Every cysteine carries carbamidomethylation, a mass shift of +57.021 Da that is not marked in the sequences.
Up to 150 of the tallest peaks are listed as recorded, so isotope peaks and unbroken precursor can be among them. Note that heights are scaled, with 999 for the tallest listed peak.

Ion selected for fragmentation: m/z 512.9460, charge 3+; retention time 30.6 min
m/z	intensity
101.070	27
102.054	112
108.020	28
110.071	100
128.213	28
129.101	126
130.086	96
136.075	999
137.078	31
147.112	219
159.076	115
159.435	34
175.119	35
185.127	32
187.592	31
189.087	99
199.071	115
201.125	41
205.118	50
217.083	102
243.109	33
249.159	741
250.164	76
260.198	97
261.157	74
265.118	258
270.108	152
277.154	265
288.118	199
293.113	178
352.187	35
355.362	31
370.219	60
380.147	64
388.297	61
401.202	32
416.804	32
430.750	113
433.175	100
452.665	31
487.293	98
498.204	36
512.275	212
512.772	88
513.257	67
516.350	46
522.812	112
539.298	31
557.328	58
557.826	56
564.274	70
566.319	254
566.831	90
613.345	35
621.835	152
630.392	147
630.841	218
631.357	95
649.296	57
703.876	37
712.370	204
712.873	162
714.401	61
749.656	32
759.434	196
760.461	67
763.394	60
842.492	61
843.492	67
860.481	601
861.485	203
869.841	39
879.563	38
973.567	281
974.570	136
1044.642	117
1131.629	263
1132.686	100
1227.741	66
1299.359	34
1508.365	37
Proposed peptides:
  LYESALTENQKLK	99%
Elemental formula: C68H113N17O23; Share of listed intensity explained: 77%; Backbone bonds with an ion: 12 of 12; Species: Homo sapiens; Precursor neutral mass: 1535.816 Da; Order taken from the database: none
Ions assigned:
101.070,Q immonium
102.054,E immonium
129.101,y1-H2O
130.086,y1-NH3
136.075,Y immonium
137.078,Y immonium M+1
147.112,y1
159.076,int SA
185.127,int AL
189.087,int ES-CO
199.071,int ES-H2O
217.083,int ES
243.109,int NQ
249.159,a2
250.164,a2 M+1
260.198,y2
265.118,int YE-CO
270.108,int ESA-H2O
277.154,b2
288.118,int ESA
293.113,int YE
380.147,int YES
388.297,y3
401.202,int ESAL
430.750,y7^2
487.293,y8^2
516.350,y4
522.812,y9^2
557.328,y10-H2O^2
557.826,y10-H2O^2 M+1
564.274,b5
566.319,y10^2
621.835,y11-H2O^2
630.392,y5
630.841,y11^2
712.370,y12^2
712.873,y12^2 M+1
759.434,y6
860.481,y7
861.485,y7 M+1
973.567,y8
974.570,y8 M+1
1131.629,y10

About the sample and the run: The biological source of the sample is Homo sapiens. The protein sample was treated with trypsin for digestion. MS2 fragmentation method: HCD.